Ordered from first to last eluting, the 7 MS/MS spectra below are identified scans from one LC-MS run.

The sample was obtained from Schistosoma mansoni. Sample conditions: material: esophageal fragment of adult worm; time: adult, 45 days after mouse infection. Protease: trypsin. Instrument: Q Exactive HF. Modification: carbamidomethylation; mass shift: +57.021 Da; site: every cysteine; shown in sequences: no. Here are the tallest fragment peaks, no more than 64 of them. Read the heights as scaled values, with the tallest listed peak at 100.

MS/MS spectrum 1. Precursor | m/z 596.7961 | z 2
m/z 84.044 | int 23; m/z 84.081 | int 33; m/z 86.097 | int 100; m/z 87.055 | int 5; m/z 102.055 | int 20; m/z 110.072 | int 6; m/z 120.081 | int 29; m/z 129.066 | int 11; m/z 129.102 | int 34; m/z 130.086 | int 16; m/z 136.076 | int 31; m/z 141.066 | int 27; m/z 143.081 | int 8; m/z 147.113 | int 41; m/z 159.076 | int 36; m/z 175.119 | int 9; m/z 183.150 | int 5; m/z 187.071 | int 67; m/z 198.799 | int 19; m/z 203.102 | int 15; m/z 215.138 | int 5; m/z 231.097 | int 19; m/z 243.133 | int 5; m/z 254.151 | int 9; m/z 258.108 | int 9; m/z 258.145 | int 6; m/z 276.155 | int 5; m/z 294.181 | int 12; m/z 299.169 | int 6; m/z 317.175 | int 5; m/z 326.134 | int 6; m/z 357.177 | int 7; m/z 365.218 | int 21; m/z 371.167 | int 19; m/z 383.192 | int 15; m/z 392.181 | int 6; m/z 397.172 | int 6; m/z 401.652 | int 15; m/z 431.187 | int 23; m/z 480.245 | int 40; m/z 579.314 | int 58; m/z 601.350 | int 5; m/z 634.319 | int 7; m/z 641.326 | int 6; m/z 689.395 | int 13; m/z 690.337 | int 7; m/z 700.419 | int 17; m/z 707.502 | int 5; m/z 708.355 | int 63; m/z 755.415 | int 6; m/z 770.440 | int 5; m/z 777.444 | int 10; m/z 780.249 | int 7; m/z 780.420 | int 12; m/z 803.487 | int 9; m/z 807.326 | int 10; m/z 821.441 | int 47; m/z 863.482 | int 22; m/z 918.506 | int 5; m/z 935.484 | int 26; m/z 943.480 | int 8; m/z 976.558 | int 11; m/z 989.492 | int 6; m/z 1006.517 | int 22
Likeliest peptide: GEANLEVDAFK
Posterior probability: 0.99
Could also be: none in contention
Explained peaks: immonium E-H2O (84.044) | immonium K-NH3 (84.081) | immonium L/I (86.097) | immonium N (87.055) | immonium E (102.055) | immonium F (120.081) | y1-H2O (129.102) | y1-NH3 (130.086) | y1 (147.113) | a2 (159.076) | b2 (187.071) | internal LE-CO (215.138) | internal LE (243.133) | b3 (258.108) | y2 (294.181) | internal ANL (299.169) | internal NLE (357.177) | y3 (365.218) | y4 (480.245) | y5 (579.314) | y6 (708.355) | y7 (821.441) | y8 (935.484) | y9-NH3 (989.492) | y9 (1006.517)

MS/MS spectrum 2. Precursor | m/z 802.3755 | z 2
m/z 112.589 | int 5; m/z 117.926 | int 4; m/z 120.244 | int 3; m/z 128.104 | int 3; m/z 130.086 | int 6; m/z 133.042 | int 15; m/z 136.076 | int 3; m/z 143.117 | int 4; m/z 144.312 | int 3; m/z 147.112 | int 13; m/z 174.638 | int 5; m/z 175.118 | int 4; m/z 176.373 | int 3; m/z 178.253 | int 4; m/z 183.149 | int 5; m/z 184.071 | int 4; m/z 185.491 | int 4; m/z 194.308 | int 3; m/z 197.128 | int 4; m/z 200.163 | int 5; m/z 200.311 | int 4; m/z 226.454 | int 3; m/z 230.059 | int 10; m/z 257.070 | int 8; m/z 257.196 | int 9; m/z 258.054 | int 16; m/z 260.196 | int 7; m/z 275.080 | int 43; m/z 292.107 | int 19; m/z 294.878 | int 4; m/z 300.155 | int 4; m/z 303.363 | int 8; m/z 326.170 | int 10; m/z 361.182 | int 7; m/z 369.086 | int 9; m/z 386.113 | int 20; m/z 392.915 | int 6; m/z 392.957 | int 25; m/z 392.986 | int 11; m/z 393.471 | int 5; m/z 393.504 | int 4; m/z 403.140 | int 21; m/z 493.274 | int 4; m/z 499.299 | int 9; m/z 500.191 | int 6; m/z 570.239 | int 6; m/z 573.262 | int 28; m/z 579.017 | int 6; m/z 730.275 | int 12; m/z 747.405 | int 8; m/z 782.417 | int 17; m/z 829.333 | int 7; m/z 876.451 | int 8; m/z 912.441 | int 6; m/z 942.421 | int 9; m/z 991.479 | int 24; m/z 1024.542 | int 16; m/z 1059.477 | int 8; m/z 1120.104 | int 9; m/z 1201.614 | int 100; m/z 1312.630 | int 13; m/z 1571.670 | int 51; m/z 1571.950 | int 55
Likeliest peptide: CNQPIDEDCVLIK
Posterior probability: 0.99
Could also be: none in contention
Explained peaks: y1-NH3 (130.086) | a1 (133.042) | y1 (147.112) | b2-H2O (257.070) | b2-NH3 (258.054) | y2 (260.196) | b2 (275.080) | internal PID (326.170) | b3-NH3 (386.113) | b3 (403.140) | b4 (500.191) | internal PIDED (570.239) | internal PIDEDC (730.275) | y6 (747.405) | y7 (876.451) | y8 (991.479) | y10 (1201.614) | y11-NH3 (1312.630)

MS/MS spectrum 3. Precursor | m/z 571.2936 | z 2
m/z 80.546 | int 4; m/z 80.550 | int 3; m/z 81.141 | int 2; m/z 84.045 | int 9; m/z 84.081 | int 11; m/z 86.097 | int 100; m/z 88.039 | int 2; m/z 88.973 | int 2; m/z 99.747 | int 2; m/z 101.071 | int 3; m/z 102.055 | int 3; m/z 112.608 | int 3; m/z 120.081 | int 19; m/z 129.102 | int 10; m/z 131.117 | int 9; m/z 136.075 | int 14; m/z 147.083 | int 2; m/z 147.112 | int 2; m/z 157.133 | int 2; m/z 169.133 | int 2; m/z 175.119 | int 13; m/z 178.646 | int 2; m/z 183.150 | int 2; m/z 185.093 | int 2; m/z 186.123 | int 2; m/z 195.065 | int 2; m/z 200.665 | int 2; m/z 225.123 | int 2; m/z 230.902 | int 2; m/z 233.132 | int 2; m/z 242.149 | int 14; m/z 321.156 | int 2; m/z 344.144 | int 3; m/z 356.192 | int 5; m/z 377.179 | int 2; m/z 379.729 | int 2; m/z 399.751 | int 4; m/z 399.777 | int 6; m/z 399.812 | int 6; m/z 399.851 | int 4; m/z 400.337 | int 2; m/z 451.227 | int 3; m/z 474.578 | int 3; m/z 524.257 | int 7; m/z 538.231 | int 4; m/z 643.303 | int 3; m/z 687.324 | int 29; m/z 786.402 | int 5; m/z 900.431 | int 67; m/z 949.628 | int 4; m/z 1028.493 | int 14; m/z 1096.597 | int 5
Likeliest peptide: IQNVYWYR
Posterior probability: 0.99
Could also be: none in contention
Explained peaks: immonium Q-NH3 (84.045) | immonium L/I (86.097) | immonium Q (101.071) | immonium Y (136.075) | y1 (175.119) | b2-NH3 (225.123) | b2 (242.149) | y2-NH3 (321.156) | b3 (356.192) | internal NVY (377.179) | y3 (524.257) | y4 (687.324) | y6 (900.431) | y7 (1028.493)

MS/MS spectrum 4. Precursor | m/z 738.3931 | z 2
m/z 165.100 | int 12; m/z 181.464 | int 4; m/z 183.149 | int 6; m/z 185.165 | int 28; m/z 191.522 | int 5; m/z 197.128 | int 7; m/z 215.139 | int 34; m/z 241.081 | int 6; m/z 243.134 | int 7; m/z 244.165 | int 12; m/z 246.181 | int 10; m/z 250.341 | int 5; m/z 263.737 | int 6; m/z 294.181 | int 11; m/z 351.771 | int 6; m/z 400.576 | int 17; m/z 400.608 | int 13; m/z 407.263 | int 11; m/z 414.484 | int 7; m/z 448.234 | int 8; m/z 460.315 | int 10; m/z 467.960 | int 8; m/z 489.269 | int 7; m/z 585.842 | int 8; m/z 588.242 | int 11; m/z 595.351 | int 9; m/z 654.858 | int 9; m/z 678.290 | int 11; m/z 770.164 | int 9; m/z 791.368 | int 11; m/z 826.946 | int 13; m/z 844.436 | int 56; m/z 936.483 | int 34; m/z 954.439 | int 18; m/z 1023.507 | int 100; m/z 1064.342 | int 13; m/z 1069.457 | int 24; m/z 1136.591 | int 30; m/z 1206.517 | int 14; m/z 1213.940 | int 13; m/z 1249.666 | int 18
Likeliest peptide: EPILSGNLYNEVK
Posterior probability: 0.99
Could also be: none in contention
Explained peaks: y2 (246.181) | y4 (489.269) | y8 (936.483) | y9 (1023.507) | y10 (1136.591) | y11 (1249.666)
Probable co-eluting peptide: EIMSYQQEHDYIDDCLR, 3+, precursor 738.98. Ions: b2 (243.134) | y3 (448.234) | y5 (678.290) | y6 (791.368) | y7 (954.439) | y8 (1069.457) | y9 (1206.517)

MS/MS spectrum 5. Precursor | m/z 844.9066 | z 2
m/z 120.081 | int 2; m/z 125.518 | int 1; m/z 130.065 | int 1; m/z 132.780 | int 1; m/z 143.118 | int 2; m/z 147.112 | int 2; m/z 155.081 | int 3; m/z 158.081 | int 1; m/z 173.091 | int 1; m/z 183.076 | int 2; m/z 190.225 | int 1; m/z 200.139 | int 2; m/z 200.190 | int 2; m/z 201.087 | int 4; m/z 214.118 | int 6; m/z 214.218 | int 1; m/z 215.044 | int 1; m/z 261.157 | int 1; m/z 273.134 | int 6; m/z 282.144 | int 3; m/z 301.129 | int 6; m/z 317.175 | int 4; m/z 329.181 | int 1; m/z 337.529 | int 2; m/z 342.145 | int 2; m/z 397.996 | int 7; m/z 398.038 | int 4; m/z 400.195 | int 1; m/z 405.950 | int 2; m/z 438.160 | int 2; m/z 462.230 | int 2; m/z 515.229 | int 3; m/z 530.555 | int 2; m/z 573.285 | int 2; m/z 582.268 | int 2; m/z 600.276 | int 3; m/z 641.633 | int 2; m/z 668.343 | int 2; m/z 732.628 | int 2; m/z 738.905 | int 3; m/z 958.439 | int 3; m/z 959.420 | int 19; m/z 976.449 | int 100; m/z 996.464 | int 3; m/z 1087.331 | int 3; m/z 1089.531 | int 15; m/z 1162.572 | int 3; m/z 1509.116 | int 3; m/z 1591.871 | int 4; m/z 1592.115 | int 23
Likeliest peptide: EAVNWLPSGCLNSNK
Posterior probability: 0.90
Could also be: none in contention
Explained peaks: y1 (147.112) | a2 (173.091) | b2-H2O (183.076) | b2 (201.087) | internal VN (214.118) | y2 (261.157) | internal NW-CO (273.134) | b3-H2O (282.144) | internal NW (301.129) | internal VNW (400.195) | y4 (462.230) | internal PSGCL (515.229) | b5-H2O (582.268) | b5 (600.276) | y9-H2O (958.439) | y9-NH3 (959.420) | y9 (976.449) | y10 (1089.531)

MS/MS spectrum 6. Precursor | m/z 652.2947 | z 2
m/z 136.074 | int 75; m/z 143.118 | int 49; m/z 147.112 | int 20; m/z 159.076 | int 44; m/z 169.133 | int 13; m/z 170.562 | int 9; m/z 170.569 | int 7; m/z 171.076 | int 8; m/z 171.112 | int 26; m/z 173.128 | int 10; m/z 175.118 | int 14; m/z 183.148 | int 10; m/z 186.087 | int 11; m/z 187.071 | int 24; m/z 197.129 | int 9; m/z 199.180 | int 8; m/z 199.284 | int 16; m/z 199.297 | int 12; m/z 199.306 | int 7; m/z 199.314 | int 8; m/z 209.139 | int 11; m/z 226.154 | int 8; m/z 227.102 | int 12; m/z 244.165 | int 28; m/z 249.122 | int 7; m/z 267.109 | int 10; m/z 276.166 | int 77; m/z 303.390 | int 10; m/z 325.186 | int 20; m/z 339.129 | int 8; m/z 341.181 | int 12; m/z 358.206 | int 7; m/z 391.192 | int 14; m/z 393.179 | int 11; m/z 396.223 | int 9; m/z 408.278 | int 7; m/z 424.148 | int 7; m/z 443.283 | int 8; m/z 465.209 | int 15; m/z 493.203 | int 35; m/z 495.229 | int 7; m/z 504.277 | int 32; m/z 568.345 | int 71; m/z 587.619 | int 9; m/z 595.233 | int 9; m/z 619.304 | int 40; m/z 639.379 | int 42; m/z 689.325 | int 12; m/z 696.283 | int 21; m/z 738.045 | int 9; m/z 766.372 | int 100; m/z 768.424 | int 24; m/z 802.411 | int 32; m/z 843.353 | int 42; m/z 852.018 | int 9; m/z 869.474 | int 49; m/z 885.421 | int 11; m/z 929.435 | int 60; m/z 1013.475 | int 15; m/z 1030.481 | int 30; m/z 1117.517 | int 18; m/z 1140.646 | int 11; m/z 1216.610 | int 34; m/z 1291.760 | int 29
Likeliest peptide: DASTYFDIDTR
Posterior probability: 0.99
Could also be: none in contention
Explained peaks: immonium Y (136.074) | a2 (159.076) | y1 (175.118) | b2 (187.071) | y2 (276.166) | y3 (391.192) | y4 (504.277) | y5 (619.304) | y6 (766.372) | y7 (929.435) | y8 (1030.481) | y9 (1117.517)
Probable co-eluting peptide: VAPEEHPVLLTEAPLNPK, 3+, precursor 652.03. Ions: y1 (147.112) | b2 (171.112) | y2 (244.165) | y3 (358.206) | y5 (568.345) | y6 (639.379) | y7 (768.424) | y8 (869.474) | y12 (1291.760)

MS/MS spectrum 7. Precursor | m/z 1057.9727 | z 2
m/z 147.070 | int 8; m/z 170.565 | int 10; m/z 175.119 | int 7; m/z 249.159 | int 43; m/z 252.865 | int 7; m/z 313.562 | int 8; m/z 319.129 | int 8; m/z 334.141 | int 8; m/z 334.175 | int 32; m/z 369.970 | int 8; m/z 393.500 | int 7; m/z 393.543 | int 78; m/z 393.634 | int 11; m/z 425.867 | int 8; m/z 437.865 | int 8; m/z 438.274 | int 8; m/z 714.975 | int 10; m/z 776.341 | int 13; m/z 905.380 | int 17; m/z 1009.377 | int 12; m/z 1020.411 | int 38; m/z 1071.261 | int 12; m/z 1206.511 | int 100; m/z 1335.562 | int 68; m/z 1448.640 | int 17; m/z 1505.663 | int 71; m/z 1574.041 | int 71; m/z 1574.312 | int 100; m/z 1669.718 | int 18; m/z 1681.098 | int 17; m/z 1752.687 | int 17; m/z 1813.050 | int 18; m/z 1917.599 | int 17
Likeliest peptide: YLGFEGLESVDEDDELER
Posterior probability: 0.99
Could also be: none in contention
Explained peaks: y1 (175.119) | a2 (249.159) | internal GFE (334.141) | b3 (334.175) | y6 (776.341) | y7 (905.380) | y8 (1020.411) | y10 (1206.511) | y11 (1335.562) | y12 (1448.640) | y13 (1505.663)